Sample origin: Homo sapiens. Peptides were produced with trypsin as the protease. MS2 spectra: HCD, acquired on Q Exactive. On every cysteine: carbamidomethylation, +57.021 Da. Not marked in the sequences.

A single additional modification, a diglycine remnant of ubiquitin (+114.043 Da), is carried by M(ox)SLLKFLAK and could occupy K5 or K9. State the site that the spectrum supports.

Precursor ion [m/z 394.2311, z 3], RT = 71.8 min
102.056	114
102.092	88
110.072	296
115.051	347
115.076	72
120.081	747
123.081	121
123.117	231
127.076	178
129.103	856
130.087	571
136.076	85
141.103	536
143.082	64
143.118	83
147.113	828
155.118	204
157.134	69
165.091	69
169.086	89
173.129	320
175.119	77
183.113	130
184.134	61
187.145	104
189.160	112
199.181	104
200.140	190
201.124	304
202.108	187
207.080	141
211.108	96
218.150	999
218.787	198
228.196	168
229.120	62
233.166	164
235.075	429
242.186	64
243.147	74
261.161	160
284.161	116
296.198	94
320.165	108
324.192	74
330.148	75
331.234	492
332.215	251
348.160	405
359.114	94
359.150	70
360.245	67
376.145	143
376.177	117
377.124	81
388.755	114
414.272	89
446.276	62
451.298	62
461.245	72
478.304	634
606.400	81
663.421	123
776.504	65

Checked against y1 at 147.113, y2 at 218.150 and y4 at 478.304: K5 fits, no fit for K9. The site is K5: M(ox)SLLK(gg)FLAK.

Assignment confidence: 99%
Explained peaks: 120.081 = imm(F), 129.103 = y1-H2O, 130.087 = y1-NH3, 147.113 = y1, 200.140 = y2-H2O, 201.124 = y2-NH3, 207.080 = a2, 218.150 = y2, 233.166 = internal FL-CO, 235.075 = b2, 261.161 = internal FL, 284.161 = b3-CH4SO, 320.165 = a3, 330.148 = b3-H2O, 331.234 = y3, 348.160 = b3, 461.245 = b4, 478.304 = y4